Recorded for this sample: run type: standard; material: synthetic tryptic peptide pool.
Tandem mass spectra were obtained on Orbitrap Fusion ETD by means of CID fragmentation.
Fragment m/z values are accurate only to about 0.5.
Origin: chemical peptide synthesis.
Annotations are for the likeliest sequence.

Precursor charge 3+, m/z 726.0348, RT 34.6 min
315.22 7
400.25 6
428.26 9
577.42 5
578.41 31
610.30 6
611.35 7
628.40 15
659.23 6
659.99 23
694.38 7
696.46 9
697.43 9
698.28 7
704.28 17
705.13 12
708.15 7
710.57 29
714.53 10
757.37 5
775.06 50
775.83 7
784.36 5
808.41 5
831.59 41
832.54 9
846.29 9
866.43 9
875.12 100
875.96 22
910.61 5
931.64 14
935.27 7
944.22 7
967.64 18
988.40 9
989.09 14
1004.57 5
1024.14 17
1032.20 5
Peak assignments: b3 = 315.22 | a4 = 400.25 | b4 = 428.26 | y10++ = 578.41 | b6-H2O = 610.30 | b6-NH3 = 611.35 | b6 = 628.40 | y11++ = 659.99 | y12++ = 710.57 | b7 = 757.37 | y13++ = 775.06 | y14++ = 831.59 | y15++ = 875.12 | y16++ = 931.64 | b17++ = 944.22 | y17++ = 988.40 | b9-NH3 = 1004.57 | y18++ = 1032.20
Possible sequences:
* LSNLSLETYPAPRESLDDR - 99%
Mods: none
Theoretical neutral mass: 2175.0808 Da
Precursor error: +0.8 ppm
Backbone bonds with an ion: 10 of 18
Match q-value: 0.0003